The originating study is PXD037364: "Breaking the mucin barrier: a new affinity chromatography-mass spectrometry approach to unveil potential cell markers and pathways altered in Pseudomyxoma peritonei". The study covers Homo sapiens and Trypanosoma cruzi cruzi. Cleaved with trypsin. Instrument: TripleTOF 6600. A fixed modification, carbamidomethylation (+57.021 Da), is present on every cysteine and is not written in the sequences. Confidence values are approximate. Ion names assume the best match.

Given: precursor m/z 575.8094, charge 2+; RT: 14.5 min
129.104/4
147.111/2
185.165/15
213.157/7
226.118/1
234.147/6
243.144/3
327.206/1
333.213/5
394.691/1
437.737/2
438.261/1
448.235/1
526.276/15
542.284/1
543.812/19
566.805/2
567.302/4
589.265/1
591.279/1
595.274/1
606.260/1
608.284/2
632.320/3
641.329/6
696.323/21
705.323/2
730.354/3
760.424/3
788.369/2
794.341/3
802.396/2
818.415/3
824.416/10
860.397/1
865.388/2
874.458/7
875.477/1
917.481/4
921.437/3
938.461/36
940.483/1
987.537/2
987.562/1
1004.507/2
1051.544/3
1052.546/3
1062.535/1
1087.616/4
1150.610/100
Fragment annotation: 147.111: y1 +K, 234.147: y2 +S, 333.213: y3 +V, 448.235: y4 +D, 595.274: y5 +M[+15.9949], 696.323: y6 +T, 824.416: y7 +K, 938.461: y8 +N, 1051.544: y9 +L, 526.276: y9(2+), 213.157: b2 +VL, 327.206: b3 +N, 818.415: b7, 917.481: b8 +V, 1004.507: b9 +S, 129.104: y1-H2O, 632.320: y6-CH4SO, 760.424: y7-CH4SO, 874.458: y8-CH4SO, 921.437: y8-NH3, 185.165: a2, 543.812: prec-CH4SO(2+), 566.805: prec-H2O(2+), 567.302: prec-NH3(2+), 1150.610: prec, 243.144: NK internal, 1052.546: y9 isotope
Shortlist:
1. VLNKTM[+15.9949]DVSK [confident, 99%]
Modifications: oxidation on M6
Molecular formula: C48H87N13O17S
Mass error: -1.8 ppm
Share of listed intensity explained: 86%
Source protein: Proteasome subunit alpha type-4 (PSMA4, P25789)
Residues: 196-205
Protein's organism: Homo sapiens
Neutral mass: 1149.604 Da
Stretches of unproven order: none